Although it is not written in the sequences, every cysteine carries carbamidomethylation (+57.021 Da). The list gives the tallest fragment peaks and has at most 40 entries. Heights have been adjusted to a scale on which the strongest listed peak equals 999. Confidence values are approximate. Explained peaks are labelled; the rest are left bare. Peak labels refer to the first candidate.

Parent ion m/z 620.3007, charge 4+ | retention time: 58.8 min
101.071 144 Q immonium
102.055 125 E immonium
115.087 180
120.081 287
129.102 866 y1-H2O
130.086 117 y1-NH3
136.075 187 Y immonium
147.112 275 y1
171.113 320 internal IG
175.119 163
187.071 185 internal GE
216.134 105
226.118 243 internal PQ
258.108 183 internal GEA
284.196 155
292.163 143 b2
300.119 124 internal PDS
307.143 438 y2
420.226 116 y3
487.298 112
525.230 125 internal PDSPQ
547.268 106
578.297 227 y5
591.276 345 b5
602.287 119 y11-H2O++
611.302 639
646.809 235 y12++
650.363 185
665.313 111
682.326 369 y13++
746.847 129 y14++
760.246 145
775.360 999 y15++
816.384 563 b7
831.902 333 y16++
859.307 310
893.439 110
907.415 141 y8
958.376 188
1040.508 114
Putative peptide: KYPDSPQIGEAAEGKDDVSAICK (confidence 99%)
Chemical formula: C105H168N28O39S
Calculated monoisotopic mass: 2477.1744 Da
Bonds covered: 12 of 22
Measured neutral mass: 2477.174 Da
Stretches of unproven order: K1-Y2, P3-S5, P6-Q7, A12-K15, D16-V18, S19-A20

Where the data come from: Biological source: Marchantia polymorpha. Recorded for this sample: run type: fraction series; material: thallus with rhizoids; pooled conditions: Tak-1, Tak-2, Mpfer-1, Mpmri-1; extract: strong cation exchange fractionation; fraction: SCX fraction 7. The enzyme used for digestion was trypsin. Run on Q Exactive Plus, fragmented with HCD.